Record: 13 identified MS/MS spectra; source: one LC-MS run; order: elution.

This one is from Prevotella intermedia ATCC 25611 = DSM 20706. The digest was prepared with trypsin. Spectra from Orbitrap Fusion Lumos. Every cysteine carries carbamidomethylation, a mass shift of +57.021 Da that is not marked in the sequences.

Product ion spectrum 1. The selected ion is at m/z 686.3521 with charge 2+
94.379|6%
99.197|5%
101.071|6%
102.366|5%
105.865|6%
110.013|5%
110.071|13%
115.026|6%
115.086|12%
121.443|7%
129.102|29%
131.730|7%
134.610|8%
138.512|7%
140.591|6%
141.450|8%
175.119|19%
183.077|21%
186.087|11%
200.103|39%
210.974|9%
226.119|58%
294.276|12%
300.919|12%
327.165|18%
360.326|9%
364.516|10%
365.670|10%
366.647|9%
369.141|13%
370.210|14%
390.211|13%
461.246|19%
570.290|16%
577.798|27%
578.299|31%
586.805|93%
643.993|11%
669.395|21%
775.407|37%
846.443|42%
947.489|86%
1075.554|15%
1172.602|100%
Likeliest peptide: AQPQTASQVAGASR
Chance of being right: 99%
Other contenders: none
Matched peaks:
| m/z | ion |
|---|---|
| 101.071 | immonium Q |
| 175.119 | y1+ |
| 183.077 | b2-NH3+ |
| 200.103 | b2+ |
| 226.119 | internal-QP |
| 327.165 | internal-PQT |
| 390.211 | y4+ |
| 461.246 | y5+ |
| 577.798 | y12-H2O++ |
| 578.299 | y12-H2O++ 13C |
| 586.805 | y12++ |
| 775.407 | y8+ |
| 846.443 | y9+ |
| 947.489 | y10+ |
| 1075.554 | y11+ |
| 1172.602 | y12+ |

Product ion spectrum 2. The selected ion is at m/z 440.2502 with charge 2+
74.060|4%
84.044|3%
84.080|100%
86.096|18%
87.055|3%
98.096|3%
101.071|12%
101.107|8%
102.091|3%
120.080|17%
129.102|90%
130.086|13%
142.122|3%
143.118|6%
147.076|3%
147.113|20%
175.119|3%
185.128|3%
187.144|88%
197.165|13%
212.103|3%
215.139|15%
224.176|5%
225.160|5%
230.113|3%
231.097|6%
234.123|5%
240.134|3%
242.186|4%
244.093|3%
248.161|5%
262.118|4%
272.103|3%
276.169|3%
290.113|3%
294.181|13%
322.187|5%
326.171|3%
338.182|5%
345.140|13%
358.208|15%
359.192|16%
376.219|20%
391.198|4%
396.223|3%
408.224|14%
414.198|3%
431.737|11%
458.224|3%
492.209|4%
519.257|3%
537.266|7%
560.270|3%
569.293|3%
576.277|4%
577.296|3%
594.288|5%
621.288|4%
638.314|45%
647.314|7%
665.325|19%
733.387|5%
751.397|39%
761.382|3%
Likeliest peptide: KLTENFK
Chance of being right: 99%
Other contenders: none
Matched peaks:
| m/z | ion |
|---|---|
| 74.060 | immonium T |
| 84.044 | immonium E-H2O |
| 84.080 | immonium K-NH3 |
| 86.096 | immonium L/I |
| 87.055 | immonium N |
| 101.107 | a1+ |
| 120.080 | immonium F |
| 129.102 | y1-H2O+ |
| 130.086 | y1-NH3+ |
| 147.113 | y1+ |
| 224.176 | b2-H2O+ |
| 225.160 | b2-NH3+ |
| 242.186 | b2+ |
| 276.169 | y2-H2O+ |
| 294.181 | y2+ |
| 345.140 | internal-TEN |
| 391.198 | y3-NH3+ |
| 408.224 | y3+ |
| 431.737 | prec-NH3++ |
| 458.224 | internal-LTEN |
| 492.209 | internal-TENF |
| 519.257 | y4-H2O+ |
| 537.266 | y4+ |
| 569.293 | b5-NH3+ |
| 621.288 | y5-NH3+ |
| 638.314 | y5+ |
| 733.387 | b6+ |
| 751.397 | y6+ |

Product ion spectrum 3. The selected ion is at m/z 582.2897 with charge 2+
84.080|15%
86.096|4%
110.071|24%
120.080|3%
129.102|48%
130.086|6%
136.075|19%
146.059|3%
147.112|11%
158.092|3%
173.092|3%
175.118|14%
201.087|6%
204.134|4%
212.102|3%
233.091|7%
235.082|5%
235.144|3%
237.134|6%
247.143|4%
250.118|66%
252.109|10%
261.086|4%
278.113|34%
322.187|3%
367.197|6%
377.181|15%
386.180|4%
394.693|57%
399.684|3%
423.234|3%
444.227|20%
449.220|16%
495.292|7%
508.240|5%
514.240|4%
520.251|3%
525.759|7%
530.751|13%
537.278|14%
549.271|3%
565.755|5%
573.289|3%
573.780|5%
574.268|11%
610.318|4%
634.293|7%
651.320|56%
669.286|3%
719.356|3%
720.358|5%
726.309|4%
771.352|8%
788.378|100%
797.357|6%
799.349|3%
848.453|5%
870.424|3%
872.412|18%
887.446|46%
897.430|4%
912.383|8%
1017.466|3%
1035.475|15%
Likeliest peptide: KYFDDKGYK
Chance of being right: 90%
Other contenders: none
Matched peaks:
| m/z | ion |
|---|---|
| 84.080 | immonium K-NH3 |
| 120.080 | immonium F |
| 129.102 | y1-H2O+ |
| 130.086 | y1-NH3+ |
| 136.075 | immonium Y |
| 147.112 | y1+ |
| 367.197 | y3+ |
| 495.292 | y4+ |
| 573.289 | prec-H2O++ |
| 573.780 | prec-NH3++ |
| 610.318 | y5+ |
| 669.286 | b5+ |
| 872.412 | y7+ |
| 1017.466 | b8+ |
| 1035.475 | y8+ |
Likely also present: NYVHNNTFR (2+, m/z 582.78): y1+ 175.118, b2+ 278.113, y2+ 322.187, b3+ 377.181, y3+ 423.234, b4+ 514.240, y4+ 537.278, y5+ 651.320, y6+ 788.378, y7+ 887.446

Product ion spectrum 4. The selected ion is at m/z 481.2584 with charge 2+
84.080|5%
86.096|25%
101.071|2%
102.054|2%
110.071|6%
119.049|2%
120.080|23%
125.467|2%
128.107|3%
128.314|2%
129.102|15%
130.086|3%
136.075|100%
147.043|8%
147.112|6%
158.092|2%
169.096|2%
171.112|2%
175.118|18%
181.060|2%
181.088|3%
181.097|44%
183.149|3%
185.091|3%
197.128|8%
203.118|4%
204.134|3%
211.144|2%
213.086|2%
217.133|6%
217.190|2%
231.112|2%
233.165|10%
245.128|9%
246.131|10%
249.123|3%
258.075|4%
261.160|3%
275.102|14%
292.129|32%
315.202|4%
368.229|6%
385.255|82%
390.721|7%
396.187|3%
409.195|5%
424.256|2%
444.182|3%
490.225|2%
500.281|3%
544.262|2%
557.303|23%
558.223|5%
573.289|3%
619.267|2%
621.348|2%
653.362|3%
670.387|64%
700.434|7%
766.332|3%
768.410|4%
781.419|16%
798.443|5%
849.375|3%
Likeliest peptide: YQLGDPIR
Chance of being right: 99%
Other contenders: none
Matched peaks:
| m/z | ion |
|---|---|
| 86.096 | immonium L/I |
| 101.071 | immonium Q |
| 136.075 | immonium Y |
| 158.092 | y1-NH3+ |
| 171.112 | internal-LG |
| 175.118 | y1+ |
| 183.149 | internal-PI-CO |
| 185.091 | internal-DP-CO |
| 211.144 | internal-PI |
| 213.086 | internal-DP |
| 275.102 | b2-NH3+ |
| 292.129 | b2+ |
| 368.229 | y3-NH3+ |
| 385.255 | y3+ |
| 390.721 | y7-H2O++ |
| 500.281 | y4+ |
| 557.303 | y5+ |
| 653.362 | y6-NH3+ |
| 670.387 | y6+ |
| 781.419 | y7-NH3+ |
| 798.443 | y7+ |

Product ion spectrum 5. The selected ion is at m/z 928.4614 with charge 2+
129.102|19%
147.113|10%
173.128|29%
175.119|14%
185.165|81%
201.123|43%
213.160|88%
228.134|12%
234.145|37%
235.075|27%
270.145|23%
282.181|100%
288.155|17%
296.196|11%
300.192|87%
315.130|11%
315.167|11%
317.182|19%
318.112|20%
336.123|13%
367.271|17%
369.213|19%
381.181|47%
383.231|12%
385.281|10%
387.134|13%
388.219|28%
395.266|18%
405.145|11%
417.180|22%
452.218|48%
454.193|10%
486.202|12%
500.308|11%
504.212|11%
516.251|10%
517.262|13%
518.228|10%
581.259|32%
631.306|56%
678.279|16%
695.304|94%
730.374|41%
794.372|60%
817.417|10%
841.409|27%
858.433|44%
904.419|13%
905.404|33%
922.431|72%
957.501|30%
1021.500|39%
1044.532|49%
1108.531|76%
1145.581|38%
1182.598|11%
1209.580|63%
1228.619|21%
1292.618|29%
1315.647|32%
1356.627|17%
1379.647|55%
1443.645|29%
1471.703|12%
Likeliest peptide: VLSLSM(+15.99)TSVQVNEAM(+15.99)SK
Chance of being right: 99%
Other contenders: none
Matched peaks:
| m/z | ion |
|---|---|
| 129.102 | y1-H2O+ |
| 147.113 | y1+ |
| 173.128 | internal-LS-CO |
| 185.165 | a2+ |
| 201.123 | internal-LS |
| 213.160 | b2+ |
| 228.134 | internal-VQ |
| 234.145 | y2+ |
| 235.075 | internal-SM(+15.99) |
| 270.145 | internal-SLS-H2O |
| 282.181 | b3-H2O+ |
| 288.155 | internal-SLS |
| 300.192 | b3+ |
| 315.130 | internal-NEA |
| 315.167 | internal-SVQ |
| 317.182 | y3-CH4SO+ |
| 318.112 | internal-SM(+15.99)T-H2O |
| 336.123 | internal-SM(+15.99)T |
| 381.181 | y3+ |
| 388.219 | y4-CH4SO+ |
| 395.266 | b4-H2O+ |
| 452.218 | y4+ |
| 500.308 | b5+ |
| 517.262 | y5-CH4SO+ |
| 581.259 | y5+ |
| 631.306 | y6-CH4SO+ |
| 678.279 | y6-NH3+ |
| 695.304 | y6+ |
| 730.374 | b7-H2O+ |
| 794.372 | y7+ |
| 817.417 | b8-H2O+ |
| 858.433 | y8-CH4SO+ |
| 904.419 | y8-H2O+ |
| 905.404 | y8-NH3+ |
| 922.431 | y8+ |
| 957.501 | y9-CH4SO+ |
| 1021.500 | y9+ |
| 1044.532 | b10-H2O+ |
| 1108.531 | y10+ |
| 1145.581 | y11-CH4SO+ |
| 1209.580 | y11+ |
| 1292.618 | y12-CH4SO+ |
| 1379.647 | y13-CH4SO+ |
| 1443.645 | y13+ |

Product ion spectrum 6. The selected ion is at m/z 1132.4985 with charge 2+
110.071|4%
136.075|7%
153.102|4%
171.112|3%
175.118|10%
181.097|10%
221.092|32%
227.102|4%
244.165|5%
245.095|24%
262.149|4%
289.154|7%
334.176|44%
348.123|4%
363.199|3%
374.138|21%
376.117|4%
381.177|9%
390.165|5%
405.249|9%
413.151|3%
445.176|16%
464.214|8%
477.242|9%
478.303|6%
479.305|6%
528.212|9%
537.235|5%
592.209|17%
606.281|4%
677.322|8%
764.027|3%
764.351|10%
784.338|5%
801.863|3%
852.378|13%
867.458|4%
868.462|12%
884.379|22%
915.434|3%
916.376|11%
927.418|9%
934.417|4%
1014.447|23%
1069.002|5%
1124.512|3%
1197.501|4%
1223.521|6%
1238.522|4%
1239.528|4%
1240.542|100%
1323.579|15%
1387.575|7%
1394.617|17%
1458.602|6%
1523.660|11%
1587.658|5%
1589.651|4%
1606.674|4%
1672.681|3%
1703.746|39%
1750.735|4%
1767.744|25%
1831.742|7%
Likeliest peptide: YGLVPM(+15.99)EAM(+15.99)PESYSAENTSR
Chance of being right: 99%
Other contenders: none
Matched peaks:
| m/z | ion |
|---|---|
| 136.075 | immonium Y |
| 171.112 | internal-GL |
| 175.118 | y1+ |
| 221.092 | b2+ |
| 227.102 | internal-PE |
| 245.095 | internal-PM(+15.99) |
| 262.149 | y2+ |
| 334.176 | b3+ |
| 348.123 | internal-M(+15.99)EA |
| 363.199 | y3+ |
| 374.138 | internal-PM(+15.99)E |
| 445.176 | internal-PM(+15.99)EA |
| 477.242 | y4+ |
| 592.209 | internal-PM(+15.99)EAM(+15.99) |
| 606.281 | y5+ |
| 677.322 | b6+ |
| 764.351 | y7+ |
| 884.379 | y16-CH4SO++ |
| 916.376 | y16++ |
| 927.418 | y8+ |
| 1014.447 | y9+ |
| 1223.521 | y11-NH3+ |
| 1240.542 | y11+ |
| 1323.579 | y12-CH4SO+ |
| 1387.575 | y12+ |
| 1394.617 | y13-CH4SO+ |
| 1458.602 | y13+ |
| 1523.660 | y14-CH4SO+ |
| 1587.658 | b14+ |
| 1767.744 | y16-CH4SO+ |
| 1831.742 | y16+ |

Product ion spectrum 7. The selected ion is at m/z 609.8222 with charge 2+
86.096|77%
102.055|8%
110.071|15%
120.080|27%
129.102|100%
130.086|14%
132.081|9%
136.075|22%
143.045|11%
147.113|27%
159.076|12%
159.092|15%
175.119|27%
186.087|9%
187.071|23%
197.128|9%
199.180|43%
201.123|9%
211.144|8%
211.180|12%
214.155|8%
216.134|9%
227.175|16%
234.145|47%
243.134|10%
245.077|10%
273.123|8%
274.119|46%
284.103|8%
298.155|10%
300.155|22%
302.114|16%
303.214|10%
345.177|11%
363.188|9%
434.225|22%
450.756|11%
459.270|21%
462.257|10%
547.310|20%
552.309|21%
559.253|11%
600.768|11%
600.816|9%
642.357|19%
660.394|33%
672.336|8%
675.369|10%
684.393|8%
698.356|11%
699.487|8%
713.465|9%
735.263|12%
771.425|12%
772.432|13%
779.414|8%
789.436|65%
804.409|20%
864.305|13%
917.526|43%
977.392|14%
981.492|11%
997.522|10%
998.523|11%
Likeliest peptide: DWKELIAESK
Chance of being right: 99%
Other contenders: none
Matched peaks:
| m/z | ion |
|---|---|
| 86.096 | immonium L/I |
| 102.055 | immonium E |
| 129.102 | y1-H2O+ |
| 130.086 | y1-NH3+ |
| 147.113 | y1+ |
| 159.092 | immonium W |
| 199.180 | internal-LI-CO |
| 216.134 | y2-H2O+ |
| 227.175 | internal-LI |
| 234.145 | y2+ |
| 243.134 | internal-EL |
| 274.119 | a2+ |
| 284.103 | b2-H2O+ |
| 302.114 | b2+ |
| 345.177 | y3-H2O+ |
| 363.188 | y3+ |
| 434.225 | y4+ |
| 450.756 | y8-NH3++ |
| 459.270 | y8++ |
| 547.310 | y5+ |
| 552.309 | y9++ |
| 559.253 | b4+ |
| 600.816 | prec-H2O++ |
| 660.394 | y6+ |
| 672.336 | b5+ |
| 771.425 | y7-H2O+ |
| 789.436 | y7+ |
| 917.526 | y8+ |
Likely also present: DALLENVTVDK (2+, m/z 608.82): b2+ 187.071, b3+ 300.155, y4+ 462.257, y6+ 675.369, y7+ 804.409

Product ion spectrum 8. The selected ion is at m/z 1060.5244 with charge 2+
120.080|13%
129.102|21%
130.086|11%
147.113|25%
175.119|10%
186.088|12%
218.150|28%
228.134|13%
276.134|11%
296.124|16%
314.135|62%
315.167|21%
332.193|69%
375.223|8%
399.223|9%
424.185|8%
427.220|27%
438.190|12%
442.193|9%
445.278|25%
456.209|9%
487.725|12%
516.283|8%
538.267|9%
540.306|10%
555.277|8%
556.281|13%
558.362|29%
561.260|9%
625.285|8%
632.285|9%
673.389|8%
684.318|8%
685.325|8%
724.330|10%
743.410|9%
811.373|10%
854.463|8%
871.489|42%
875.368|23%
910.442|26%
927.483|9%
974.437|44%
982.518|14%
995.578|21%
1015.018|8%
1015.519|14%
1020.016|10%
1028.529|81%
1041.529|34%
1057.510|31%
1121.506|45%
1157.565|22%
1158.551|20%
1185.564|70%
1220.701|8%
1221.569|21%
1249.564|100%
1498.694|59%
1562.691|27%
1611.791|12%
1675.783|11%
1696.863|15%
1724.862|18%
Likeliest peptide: M(+15.99)NVRDNEVFQPTDLINAK
Chance of being right: 99%
Other contenders: none
Matched peaks:
| m/z | ion |
|---|---|
| 120.080 | immonium F |
| 129.102 | y1-H2O+ |
| 130.086 | y1-NH3+ |
| 147.113 | y1+ |
| 186.088 | internal-NA |
| 218.150 | y2+ |
| 228.134 | internal-IN |
| 276.134 | internal-FQ |
| 296.124 | internal-PTD-H2O |
| 314.135 | internal-PTD |
| 315.167 | y3-NH3+ |
| 332.193 | y3+ |
| 427.220 | internal-PTDL |
| 442.193 | internal-QPTD |
| 445.278 | y4+ |
| 540.306 | internal-PTDLI |
| 558.362 | y5+ |
| 561.260 | b9++ |
| 625.285 | b10++ |
| 632.285 | b5+ |
| 673.389 | y6+ |
| 724.330 | b12++ |
| 811.373 | b7-CH4SO+ |
| 854.463 | y8-NH3+ |
| 871.489 | y8+ |
| 875.368 | b7+ |
| 910.442 | b8-CH4SO+ |
| 974.437 | b8+ |
| 982.518 | y9-NH3+ |
| 1028.529 | prec-CH4SO++ |
| 1057.510 | b9-CH4SO+ |
| 1121.506 | b9+ |
| 1185.564 | b10-CH4SO+ |
| 1221.569 | a10+ |
| 1249.564 | b10+ |
| 1498.694 | b13-CH4SO+ |
| 1562.691 | b13+ |
| 1675.783 | b14+ |
| 1724.862 | b15-CH4SO+ |

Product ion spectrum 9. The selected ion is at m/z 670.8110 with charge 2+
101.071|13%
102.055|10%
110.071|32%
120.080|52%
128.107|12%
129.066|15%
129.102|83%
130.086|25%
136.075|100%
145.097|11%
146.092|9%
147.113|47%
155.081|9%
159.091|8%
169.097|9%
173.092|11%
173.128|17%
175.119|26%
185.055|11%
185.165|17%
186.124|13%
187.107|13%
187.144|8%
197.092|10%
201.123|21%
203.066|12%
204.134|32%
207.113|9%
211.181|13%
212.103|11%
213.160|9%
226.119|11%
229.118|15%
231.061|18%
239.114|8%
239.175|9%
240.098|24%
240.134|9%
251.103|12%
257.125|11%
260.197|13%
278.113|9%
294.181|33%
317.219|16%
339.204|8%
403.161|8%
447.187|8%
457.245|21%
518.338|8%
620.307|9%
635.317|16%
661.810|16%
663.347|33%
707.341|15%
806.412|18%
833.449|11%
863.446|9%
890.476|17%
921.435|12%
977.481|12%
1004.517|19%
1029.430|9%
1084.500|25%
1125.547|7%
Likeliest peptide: QQYDVSYYFK
Chance of being right: 99%
Other contenders: none
Matched peaks:
| m/z | ion |
|---|---|
| 101.071 | a1+ |
| 120.080 | immonium F |
| 129.102 | y1-H2O+ |
| 130.086 | y1-NH3+ |
| 136.075 | immonium Y |
| 147.113 | y1+ |
| 239.114 | b2-H2O+ |
| 240.098 | b2-NH3+ |
| 257.125 | b2+ |
| 294.181 | y2+ |
| 403.161 | b3-NH3+ |
| 457.245 | y3+ |
| 620.307 | y4+ |
| 661.810 | prec-H2O++ |
| 707.341 | y5+ |
| 806.412 | y6+ |
| 921.435 | y7+ |
| 1029.430 | b8-H2O+ |
| 1084.500 | y8+ |

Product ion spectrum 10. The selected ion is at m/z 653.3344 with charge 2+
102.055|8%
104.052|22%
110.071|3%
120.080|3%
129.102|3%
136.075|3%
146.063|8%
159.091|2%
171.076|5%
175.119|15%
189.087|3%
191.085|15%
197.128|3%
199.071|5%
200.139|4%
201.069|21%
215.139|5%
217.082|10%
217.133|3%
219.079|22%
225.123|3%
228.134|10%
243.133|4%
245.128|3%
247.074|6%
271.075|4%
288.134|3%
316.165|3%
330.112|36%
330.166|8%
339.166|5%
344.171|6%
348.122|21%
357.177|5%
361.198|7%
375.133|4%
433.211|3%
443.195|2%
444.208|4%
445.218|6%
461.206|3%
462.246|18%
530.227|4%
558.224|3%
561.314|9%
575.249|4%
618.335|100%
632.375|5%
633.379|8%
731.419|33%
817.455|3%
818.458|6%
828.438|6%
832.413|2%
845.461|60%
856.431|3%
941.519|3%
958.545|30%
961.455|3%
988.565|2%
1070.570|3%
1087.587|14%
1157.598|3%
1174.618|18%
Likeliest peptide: MSELNIGVTWR
Chance of being right: 99%
Other contenders: none
Matched peaks:
| m/z | ion |
|---|---|
| 102.055 | immonium E |
| 104.052 | immonium M |
| 159.091 | immonium W |
| 175.119 | y1+ |
| 189.087 | internal-SE-CO |
| 191.085 | a2+ |
| 199.071 | internal-SE-H2O |
| 200.139 | internal-LN-CO |
| 201.069 | b2-H2O+ |
| 215.139 | internal-EL-CO |
| 217.082 | internal-SE |
| 219.079 | b2+ |
| 225.123 | internal-EL-H2O |
| 228.134 | internal-LN |
| 243.133 | internal-EL |
| 288.134 | internal-TW |
| 330.112 | b3-H2O+ |
| 330.166 | internal-SEL |
| 339.166 | internal-ELN-H2O |
| 344.171 | y2-NH3+ |
| 348.122 | b3+ |
| 357.177 | internal-ELN |
| 361.198 | y2+ |
| 433.211 | a4+ |
| 443.195 | b4-H2O+ |
| 444.208 | internal-SELN |
| 445.218 | y3-NH3+ |
| 461.206 | b4+ |
| 462.246 | y3+ |
| 558.224 | b5-NH3+ |
| 561.314 | y4+ |
| 575.249 | b5+ |
| 618.335 | y5+ |
| 731.419 | y6+ |
| 828.438 | y7-NH3+ |
| 845.461 | y7+ |
| 941.519 | y8-NH3+ |
| 958.545 | y8+ |
| 1070.570 | y9-NH3+ |
| 1087.587 | y9+ |
| 1157.598 | y10-NH3+ |
| 1174.618 | y10+ |

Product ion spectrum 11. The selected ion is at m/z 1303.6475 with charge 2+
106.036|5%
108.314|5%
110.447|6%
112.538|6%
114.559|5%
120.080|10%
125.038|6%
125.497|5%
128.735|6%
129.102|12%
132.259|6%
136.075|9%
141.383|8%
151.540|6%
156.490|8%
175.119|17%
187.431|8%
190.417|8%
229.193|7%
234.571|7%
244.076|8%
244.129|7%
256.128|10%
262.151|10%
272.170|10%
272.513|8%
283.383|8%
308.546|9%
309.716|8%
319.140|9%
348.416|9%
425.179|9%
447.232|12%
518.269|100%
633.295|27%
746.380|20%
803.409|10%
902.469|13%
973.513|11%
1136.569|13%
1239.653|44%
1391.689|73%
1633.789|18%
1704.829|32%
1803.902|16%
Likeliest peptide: FNGQSVGIVANQPSAYAGVLDANASR
Chance of being right: 99%
Other contenders: none
Matched peaks:
| m/z | ion |
|---|---|
| 120.080 | immonium F |
| 136.075 | immonium Y |
| 175.119 | y1+ |
| 244.129 | internal-SVG |
| 256.128 | internal-PSA |
| 262.151 | y2+ |
| 319.140 | b3+ |
| 447.232 | y4+ |
| 518.269 | y5+ |
| 633.295 | b6+ |
| 746.380 | y7+ |
| 803.409 | b8+ |
| 902.469 | b9+ |
| 973.513 | b10+ |
| 1136.569 | y11+ |
| 1391.689 | y14+ |
| 1633.789 | b16+ |
| 1704.829 | b17+ |
| 1803.902 | y18+ |

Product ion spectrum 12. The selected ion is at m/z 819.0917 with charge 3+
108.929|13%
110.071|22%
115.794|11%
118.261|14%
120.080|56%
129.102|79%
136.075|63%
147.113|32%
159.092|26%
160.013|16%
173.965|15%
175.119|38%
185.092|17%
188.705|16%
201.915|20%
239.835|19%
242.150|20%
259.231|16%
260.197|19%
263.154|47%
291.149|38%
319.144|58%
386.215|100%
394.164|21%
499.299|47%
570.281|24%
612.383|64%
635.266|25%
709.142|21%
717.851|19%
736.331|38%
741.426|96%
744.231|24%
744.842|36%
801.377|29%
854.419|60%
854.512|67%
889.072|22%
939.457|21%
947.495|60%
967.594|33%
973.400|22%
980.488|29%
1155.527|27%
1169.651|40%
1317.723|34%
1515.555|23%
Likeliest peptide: KAM(+15.99)EHLQPSTFSDLLELLPGGR
Chance of being right: 90%
Other contenders: none
Matched peaks:
| m/z | ion |
|---|---|
| 110.071 | immonium H |
| 120.080 | immonium F |
| 175.119 | y1+ |
| 185.092 | internal-PS |
| 242.150 | internal-LQ |
| 386.215 | y4+ |
| 499.299 | y5+ |
| 570.281 | b10++ |
| 612.383 | y6+ |
| 635.266 | internal-PSTFSD |
| 736.331 | b13-NH3++ |
| 741.426 | y7+ |
| 744.842 | b13++ |
| 854.419 | b7+ |
| 854.512 | y8+ |
| 967.594 | y9+ |
| 1169.651 | y11+ |

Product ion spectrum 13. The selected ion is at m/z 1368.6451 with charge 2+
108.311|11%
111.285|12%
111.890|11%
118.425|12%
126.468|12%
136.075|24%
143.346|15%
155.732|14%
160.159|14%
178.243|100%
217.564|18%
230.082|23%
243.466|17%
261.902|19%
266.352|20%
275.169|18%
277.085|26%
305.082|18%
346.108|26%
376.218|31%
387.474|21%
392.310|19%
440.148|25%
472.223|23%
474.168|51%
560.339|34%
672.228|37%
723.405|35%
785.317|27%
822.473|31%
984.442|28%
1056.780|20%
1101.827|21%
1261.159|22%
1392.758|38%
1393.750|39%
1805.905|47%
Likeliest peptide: YYM(+15.99)ESIQPDSNPTCLVVYALTQK
Chance of being right: 90%
Other contenders: none
Matched peaks:
| m/z | ion |
|---|---|
| 136.075 | immonium Y |
| 275.169 | y2+ |
| 376.218 | y3+ |
| 440.148 | internal-YM(+15.99)E |
| 472.223 | internal-PTCL |
| 474.168 | b3+ |
| 560.339 | y5+ |
| 672.228 | b5-H2O+ |
| 723.405 | y6+ |
| 785.317 | b6-H2O+ |
| 822.473 | y7+ |
| 1392.758 | y12+ |
| 1393.750 | y12+ 13C |
| 1805.905 | y16+ |